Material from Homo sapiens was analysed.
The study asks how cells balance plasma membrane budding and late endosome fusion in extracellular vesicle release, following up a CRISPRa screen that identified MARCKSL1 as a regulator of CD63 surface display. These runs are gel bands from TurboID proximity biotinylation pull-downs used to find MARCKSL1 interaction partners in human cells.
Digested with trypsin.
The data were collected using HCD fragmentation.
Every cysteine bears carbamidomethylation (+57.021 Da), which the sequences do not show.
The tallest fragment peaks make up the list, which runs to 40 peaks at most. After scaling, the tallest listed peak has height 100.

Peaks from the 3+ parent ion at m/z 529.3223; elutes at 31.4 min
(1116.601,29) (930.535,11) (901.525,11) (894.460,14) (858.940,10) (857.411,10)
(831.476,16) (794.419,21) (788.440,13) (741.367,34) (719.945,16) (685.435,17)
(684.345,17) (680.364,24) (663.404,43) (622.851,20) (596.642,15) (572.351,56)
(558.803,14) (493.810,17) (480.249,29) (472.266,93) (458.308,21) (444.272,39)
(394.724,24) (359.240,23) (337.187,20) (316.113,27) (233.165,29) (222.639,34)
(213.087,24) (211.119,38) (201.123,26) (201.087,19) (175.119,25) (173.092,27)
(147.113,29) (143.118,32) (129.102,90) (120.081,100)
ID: FLKRQDLLNVLAR (confidence 0.99)
Mods: none; Formula: C72H124N22O18; Mass error: -0.8 ppm; Bond coverage: 8 of 12; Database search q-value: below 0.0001; Source protein: PAT complex subunit CCDC47 (CCDC47, Q96A33); Location: 224-236; Species: Homo sapiens; Neutral mass: 1584.945 Da; Residues whose order the peaks leave open: K3-D6, L11-A12
Explained peaks: 120.081 is imm. F | 572.351 is y5 | 663.404 is y11++ | 233.165 is a2 | 175.119 is y1 | 394.724 is b6++ | 359.240 is y3 | 458.308 is y4 | 685.435 is y6 | 719.945 is y12++ | 788.440 is b6 | 901.525 is b7